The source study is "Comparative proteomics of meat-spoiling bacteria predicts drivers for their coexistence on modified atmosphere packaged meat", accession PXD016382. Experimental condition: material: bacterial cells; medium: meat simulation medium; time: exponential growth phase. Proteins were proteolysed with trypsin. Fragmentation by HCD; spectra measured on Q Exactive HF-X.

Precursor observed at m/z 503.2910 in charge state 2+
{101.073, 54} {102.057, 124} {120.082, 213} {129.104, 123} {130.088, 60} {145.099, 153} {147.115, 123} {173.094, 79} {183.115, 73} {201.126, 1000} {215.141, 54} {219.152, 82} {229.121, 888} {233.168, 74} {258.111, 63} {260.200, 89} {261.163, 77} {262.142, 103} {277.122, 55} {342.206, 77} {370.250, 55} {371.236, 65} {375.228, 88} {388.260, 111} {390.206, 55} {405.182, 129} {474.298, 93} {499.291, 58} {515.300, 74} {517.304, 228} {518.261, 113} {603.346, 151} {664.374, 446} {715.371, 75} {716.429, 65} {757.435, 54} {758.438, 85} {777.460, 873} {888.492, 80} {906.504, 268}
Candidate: VELFEQLK (prob. 99%)
Modifications: none; Formula: C47H76N10O14; Monoisotopic mass: 1004.5542 Da; Matched intensity: 80%; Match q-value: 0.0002; Neutral mass: 1004.567 Da; Order not shown by the fragments: none
Peak annotations: 147.12 y1, 260.20 y2, 388.26 y3, 517.30 y4, 664.37 y5, 777.46 y6, 906.50 y7, 229.12 b2, 342.21 b3, 129.10 y1-H2O, 130.09 y1-NH3, 370.25 y3-H2O, 371.24 y3-NH3, 499.29 y4-H2O, 888.49 y7-H2O, 201.13 a2, 233.17 LF-CO internal, 258.11 EQ internal, 261.16 LF internal, 277.12 FE internal, 390.21 ELF internal, 405.18 FEQ internal, 101.07 immonium Q, 102.06 immonium E, 120.08 immonium F